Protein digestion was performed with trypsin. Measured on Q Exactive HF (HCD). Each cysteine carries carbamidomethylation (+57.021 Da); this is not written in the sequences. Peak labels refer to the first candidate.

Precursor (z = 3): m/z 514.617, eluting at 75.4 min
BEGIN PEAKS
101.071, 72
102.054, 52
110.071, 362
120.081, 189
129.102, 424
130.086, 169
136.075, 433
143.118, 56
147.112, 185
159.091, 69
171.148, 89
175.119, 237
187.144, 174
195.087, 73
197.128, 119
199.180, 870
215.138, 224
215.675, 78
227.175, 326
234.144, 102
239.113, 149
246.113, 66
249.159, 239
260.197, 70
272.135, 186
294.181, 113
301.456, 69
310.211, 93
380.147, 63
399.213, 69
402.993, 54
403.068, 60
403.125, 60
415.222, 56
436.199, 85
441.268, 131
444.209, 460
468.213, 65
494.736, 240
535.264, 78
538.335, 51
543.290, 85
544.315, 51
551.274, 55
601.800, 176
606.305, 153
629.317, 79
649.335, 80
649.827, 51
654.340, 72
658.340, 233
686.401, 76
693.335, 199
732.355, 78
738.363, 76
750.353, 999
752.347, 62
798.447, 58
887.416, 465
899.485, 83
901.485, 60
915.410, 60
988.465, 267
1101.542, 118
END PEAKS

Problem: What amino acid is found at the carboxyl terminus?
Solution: Arginine (R)

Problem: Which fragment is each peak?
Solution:
* 175.12 = y1
* 436.20 = y3
* 535.26 = y4
* 606.31 = y5
* 693.34 = y6
* 750.35 = y7
* 887.42 = y8
* 444.21 = y8^2
* 988.47 = y9
* 494.74 = y9^2
* 1101.54 = y10
* 551.27 = y10^2
* 601.80 = y11^2
* 658.34 = y12^2
* 227.18 = b2
* 732.36 = y7-H2O
* 649.34 = y12-H2O^2
* 649.83 = y12-NH3^2
* 199.18 = a2
* 187.14 = internal-LT-CO
* 195.09 = internal-HG
* 197.13 = internal-LT-H2O
* 215.14 = internal-LT
* 239.11 = internal-TH
* 110.07 = immonium H

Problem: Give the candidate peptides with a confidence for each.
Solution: LILTLTHGSAVCTR
Assignment confidence: probable, 90%
Next best: none found